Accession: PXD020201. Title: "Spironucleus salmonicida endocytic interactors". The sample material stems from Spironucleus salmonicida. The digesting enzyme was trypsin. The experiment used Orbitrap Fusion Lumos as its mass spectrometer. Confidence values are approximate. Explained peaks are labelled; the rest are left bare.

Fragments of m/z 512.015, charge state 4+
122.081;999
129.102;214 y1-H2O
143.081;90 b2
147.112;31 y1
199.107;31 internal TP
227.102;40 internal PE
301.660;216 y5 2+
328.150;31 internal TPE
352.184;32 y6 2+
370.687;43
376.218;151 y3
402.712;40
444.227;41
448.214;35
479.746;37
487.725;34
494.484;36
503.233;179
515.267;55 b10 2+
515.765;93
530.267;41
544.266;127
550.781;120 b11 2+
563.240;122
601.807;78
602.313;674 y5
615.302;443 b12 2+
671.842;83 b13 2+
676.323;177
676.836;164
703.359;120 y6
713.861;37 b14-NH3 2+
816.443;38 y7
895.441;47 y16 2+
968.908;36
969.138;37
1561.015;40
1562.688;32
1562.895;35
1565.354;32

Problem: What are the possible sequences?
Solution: AALNTGHVHQAEITPETQK (prob. 0.99)